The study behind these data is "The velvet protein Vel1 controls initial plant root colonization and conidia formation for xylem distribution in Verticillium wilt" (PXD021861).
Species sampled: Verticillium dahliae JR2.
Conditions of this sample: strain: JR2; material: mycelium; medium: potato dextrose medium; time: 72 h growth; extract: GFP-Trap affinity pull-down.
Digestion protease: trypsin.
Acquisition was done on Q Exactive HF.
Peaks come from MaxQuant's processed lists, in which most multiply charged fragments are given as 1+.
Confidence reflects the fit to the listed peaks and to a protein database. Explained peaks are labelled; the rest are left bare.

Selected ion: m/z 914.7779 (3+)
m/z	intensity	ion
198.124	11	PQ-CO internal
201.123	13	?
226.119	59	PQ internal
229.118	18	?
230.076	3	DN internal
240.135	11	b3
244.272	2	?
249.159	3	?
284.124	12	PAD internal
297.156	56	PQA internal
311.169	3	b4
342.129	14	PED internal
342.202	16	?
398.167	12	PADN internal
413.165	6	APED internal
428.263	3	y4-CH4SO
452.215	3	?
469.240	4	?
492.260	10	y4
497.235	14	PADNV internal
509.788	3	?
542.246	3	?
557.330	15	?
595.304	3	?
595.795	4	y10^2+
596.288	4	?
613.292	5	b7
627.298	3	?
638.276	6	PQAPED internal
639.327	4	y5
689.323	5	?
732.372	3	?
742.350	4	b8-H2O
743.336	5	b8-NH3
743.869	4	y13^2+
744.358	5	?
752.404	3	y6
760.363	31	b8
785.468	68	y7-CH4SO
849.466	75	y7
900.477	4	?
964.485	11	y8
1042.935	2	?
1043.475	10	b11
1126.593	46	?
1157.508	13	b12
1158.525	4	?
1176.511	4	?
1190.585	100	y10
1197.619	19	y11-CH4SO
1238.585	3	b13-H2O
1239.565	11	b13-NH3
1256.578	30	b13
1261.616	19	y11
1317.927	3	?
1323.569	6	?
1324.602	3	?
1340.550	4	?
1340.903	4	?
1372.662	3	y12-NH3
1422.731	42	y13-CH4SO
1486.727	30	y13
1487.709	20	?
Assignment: APAASTNFPADNVPQAPEDPLFGLM[Oxidation]R (confidence 99%)
Molecular formula: C121H184N32O39S
Calculated monoisotopic mass: 2741.3119 Da
Mass error: -0.0 ppm
Explained intensity: 78%
Bond coverage: 14 of 25
Precursor neutral mass: 2741.312 Da
Residues the ladder does not order: A1-A3, S5-N7, P9-D11, P14-Q15, P17-E18, G23-R26